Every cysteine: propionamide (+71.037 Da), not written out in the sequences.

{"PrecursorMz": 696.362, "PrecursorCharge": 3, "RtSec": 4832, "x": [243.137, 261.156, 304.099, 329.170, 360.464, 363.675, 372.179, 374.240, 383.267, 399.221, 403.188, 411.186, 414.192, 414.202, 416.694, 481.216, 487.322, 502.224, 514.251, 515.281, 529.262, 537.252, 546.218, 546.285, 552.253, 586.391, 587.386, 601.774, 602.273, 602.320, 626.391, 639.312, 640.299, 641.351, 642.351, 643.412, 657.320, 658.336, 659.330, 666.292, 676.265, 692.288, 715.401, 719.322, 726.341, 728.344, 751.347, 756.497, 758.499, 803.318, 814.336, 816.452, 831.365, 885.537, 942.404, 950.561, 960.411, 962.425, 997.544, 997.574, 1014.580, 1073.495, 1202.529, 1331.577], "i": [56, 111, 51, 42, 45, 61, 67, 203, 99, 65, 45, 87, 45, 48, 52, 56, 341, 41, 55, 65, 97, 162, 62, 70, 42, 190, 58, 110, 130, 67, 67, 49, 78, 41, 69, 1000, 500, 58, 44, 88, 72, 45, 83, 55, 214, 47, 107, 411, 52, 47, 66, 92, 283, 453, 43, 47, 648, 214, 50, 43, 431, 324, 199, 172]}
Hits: {"KGDEVQCEIEELGVIINK": "99%"}
PTMs: only the fixed ones | Chemical formula: C89H151N23O32S | Explained intensity: 75% | Bonds covered: 12 of 17 | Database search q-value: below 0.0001 | Neutral mass: 2086.064 Da | Order taken from the database: K1-V5, N17-K18
Labelled peaks: y2 (261.156), internal CE (304.099), internal EIE (372.179), y3 (374.240), internal LGVI (383.267), internal ELGV (399.221), y4 (487.322), b5 (529.262), b9(2+) (537.252), y5 (586.391), b10(2+) (601.774), b10(2+)+i (602.273), y6-17 (626.391), b6-18 (639.312), b6-17 (640.299), y6 (643.412), b6 (657.320), b11(2+) (666.292), b13(2+) (751.347), y7 (756.497), b7-17 (814.336), b7 (831.365), y8 (885.537), b8-18 (942.404), b8 (960.411), y9-17 (997.544), y9 (1014.580), b9 (1073.495), b10 (1202.529), b11 (1331.577)

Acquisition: Organism(s): Homo sapiens. The sample: material: cerebral cortex; clinical group: chronic traumatic encephalopathy; extract: sarkosyl-insoluble fraction. The digest was prepared with trypsin. The instrument used was timsTOF Pro.